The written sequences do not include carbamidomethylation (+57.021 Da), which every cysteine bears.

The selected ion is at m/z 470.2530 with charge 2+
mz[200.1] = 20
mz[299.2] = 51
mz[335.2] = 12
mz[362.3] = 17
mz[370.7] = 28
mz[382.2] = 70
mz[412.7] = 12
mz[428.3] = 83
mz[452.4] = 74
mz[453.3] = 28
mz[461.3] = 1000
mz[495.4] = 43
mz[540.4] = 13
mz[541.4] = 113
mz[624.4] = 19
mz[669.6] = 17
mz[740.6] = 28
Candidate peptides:
1. QAAQIEGSK(+8.01) 99%
PTMs: a heavy SILAC label on K9
Formula: C32[13C]6H66N10[15N]2O15
Calculated mass: 938.4913 Da
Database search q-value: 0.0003
Source protein: Phosphoribosylamine--glycine ligase (purD, P65895)
Location: 96-104
Organism: Staphylococcus aureus
Measured neutral mass: 938.491 Da
Order not fixed by the main ion series: Q1-A2, A3-Q4, G7-K9
Identified fragments:
mz[200.1] = 20 = none
mz[299.2] = 51 = y3
mz[335.2] = 12 = none
mz[362.3] = 17 = none
mz[370.7] = 28 = y7++
mz[382.2] = 70 = b4-NH3
mz[412.7] = 12 = none
mz[428.3] = 83 = y4
mz[452.4] = 74 = none
mz[453.3] = 28 = none
mz[461.3] = 1000 = precursor-H2O++
mz[495.4] = 43 = b5-NH3
mz[540.4] = 13 = none
mz[541.4] = 113 = y5
mz[624.4] = 19 = none
mz[669.6] = 17 = none
mz[740.6] = 28 = y7

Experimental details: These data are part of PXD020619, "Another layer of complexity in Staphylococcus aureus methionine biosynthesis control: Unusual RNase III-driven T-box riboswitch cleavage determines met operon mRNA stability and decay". The sample was prepared from Staphylococcus aureus subsp. aureus str. Newman. The digesting enzyme was trypsin. The peptide ions were fragmented by CID. Low-resolution MS/MS; allow 0.5 m/z on fragment masses.